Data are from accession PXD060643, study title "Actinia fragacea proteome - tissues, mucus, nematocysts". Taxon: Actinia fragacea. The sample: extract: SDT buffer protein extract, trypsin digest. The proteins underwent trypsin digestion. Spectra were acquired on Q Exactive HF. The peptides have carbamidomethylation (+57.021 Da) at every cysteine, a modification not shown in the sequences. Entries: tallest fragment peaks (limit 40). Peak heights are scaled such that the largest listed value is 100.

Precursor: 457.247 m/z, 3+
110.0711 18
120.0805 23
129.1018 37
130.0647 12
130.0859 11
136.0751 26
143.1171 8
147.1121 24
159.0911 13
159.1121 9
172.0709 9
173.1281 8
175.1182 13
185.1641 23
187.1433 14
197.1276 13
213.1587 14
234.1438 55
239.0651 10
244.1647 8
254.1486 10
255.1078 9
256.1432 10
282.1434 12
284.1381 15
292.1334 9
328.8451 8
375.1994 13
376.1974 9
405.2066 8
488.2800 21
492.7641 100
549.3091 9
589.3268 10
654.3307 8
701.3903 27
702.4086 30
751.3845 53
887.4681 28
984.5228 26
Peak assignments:
147.1121	y1
234.1438	y2
701.3903	y6
887.4681	y7
984.5228	y8
492.7641	y8²⁺
549.3091	y9²⁺
172.0709	b2
129.1018	y1-H2O
130.0859	y1-NH3
255.1078	b3-H2O
256.1432	internal PW-CO
284.1381	internal PW
751.3845	internal PWVRPD
159.0911	W immonium
Sequence: NGTLPWVRPDSK
Confidence: 0.99
Modifications: none
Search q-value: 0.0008
Residues whose order the peaks leave open: N1-G2, V7-D10